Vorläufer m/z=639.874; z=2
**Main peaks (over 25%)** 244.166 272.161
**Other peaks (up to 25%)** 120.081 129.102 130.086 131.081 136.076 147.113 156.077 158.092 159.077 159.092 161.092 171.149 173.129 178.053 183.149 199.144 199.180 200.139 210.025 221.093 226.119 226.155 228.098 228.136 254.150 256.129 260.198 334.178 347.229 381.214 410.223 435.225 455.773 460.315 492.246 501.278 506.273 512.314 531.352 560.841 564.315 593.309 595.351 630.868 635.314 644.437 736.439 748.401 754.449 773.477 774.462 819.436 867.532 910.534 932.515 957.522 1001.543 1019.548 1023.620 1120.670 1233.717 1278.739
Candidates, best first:
1. [+57.0215]-TPLHEIALSIK 75%
2. none of these 25%
Annotated peaks: [(272.16, "ALS internal"), (1278.74, "prec"), (131.08, "a1"), (910.53, "y8"), (560.84, "y10++"), (455.77, "y8++"), (147.11, "y1"), (773.48, "y7"), (254.15, "ALS-H2O internal"), (1023.62, "y9"), (819.44, "b7"), (129.10, "y1-H2O"), (1001.54, "b9-H2O"), (1120.67, "y10"), (130.09, "y1-NH3"), (748.40, "b6"), (635.31, "b5"), (347.23, "y3"), (260.20, "y2"), (512.31, "y9++"), (932.52, "b8"), (501.28, "b9-H2O++"), (256.13, "b2"), (228.14, "a2"), (630.87, "prec-H2O++"), (506.27, "b4"), (644.44, "y6"), (460.32, "y4"), (159.08, "b1"), (531.35, "y5"), (410.22, "b7++"), (1019.55, "b9")]

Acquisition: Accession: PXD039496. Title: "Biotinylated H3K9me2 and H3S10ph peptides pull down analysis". The sample under study is from Mus musculus. Sample conditions: strain: EGFP-SSC cell line; material: spermatogonial stem cell lysate; treatment: H3S10ph peptide bait; time: 48 h differentiation co-culture; extract: biotin-streptavidin peptide pull-down, on-bead digest. Proteins were cut into peptides with trypsin. The peptides were measured on Orbitrap Fusion Lumos. Multiply charged fragments may be listed at their singly charged m/z, since the data were charge-deconvoluted.